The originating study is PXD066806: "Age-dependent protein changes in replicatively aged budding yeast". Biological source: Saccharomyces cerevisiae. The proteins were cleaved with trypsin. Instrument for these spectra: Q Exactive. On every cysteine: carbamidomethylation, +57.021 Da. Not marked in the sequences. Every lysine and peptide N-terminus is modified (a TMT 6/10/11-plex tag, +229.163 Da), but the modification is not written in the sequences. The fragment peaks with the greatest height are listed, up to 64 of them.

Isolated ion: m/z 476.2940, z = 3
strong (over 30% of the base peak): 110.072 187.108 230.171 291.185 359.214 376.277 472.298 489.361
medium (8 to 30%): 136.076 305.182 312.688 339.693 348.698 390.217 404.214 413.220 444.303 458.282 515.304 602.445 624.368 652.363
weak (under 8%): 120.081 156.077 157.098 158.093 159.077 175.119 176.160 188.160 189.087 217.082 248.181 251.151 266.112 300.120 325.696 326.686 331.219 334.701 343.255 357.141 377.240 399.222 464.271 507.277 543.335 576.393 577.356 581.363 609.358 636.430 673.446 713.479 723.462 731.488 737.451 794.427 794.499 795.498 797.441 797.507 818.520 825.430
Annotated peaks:
- Imm-H, 110.072
- int(SE-28), 189.087
- int(SE), 217.082
- tag ion, 230.171
- int(LH), 251.151
- b3^2, 305.182
- a1, 331.219
- b4-18^2, 339.693
- b4^2, 348.698
- b1, 359.214
- y1, 376.277
- b5-18^2, 404.214
- b5^2, 413.220
- a2, 444.303
- b2, 472.298
- y2, 489.361
- a3, 581.363
- y3, 602.445
- b3, 609.358
- y4-18, 713.479
- y4, 731.488
- a5, 797.441
- y5, 818.520
- b5, 825.430
Possible sequences: {"ELHSELIK": "firm, 99%"}
Modified residues: only the fixed ones | Elemental formula: C59[13C]8H113N13[15N]2O18 | Calculated monoisotopic mass: 1425.8597 Da | Matched intensity: 62% | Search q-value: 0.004 | From protein: Glycogen phosphorylase (GPH1, P06738) | Protein positions: 509-516 | Organism: Saccharomyces cerevisiae | Observed mass: 1425.860 Da